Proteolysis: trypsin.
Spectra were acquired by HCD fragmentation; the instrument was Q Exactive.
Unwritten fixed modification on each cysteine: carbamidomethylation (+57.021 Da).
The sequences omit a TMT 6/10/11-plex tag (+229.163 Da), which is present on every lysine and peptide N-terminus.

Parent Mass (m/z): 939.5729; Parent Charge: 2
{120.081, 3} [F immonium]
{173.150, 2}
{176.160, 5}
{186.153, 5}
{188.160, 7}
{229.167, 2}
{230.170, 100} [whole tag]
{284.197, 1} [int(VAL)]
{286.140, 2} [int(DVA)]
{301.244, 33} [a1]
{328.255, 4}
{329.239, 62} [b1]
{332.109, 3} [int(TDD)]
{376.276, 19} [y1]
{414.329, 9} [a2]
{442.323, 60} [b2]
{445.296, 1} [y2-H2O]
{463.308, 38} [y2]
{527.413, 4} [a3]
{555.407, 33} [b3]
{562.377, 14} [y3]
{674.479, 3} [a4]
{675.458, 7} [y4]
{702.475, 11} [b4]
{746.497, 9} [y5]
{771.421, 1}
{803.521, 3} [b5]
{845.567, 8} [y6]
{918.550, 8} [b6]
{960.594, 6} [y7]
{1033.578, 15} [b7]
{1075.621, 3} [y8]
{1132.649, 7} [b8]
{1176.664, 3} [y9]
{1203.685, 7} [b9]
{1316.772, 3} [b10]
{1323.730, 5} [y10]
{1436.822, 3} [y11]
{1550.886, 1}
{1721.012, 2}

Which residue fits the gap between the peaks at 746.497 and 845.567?
Taking the difference yields 99.070, in agreement with valine (V), residue mass 99.068.

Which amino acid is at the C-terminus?
Lysine, written K.

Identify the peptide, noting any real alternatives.
VLLFTDDVALVSK, almost certain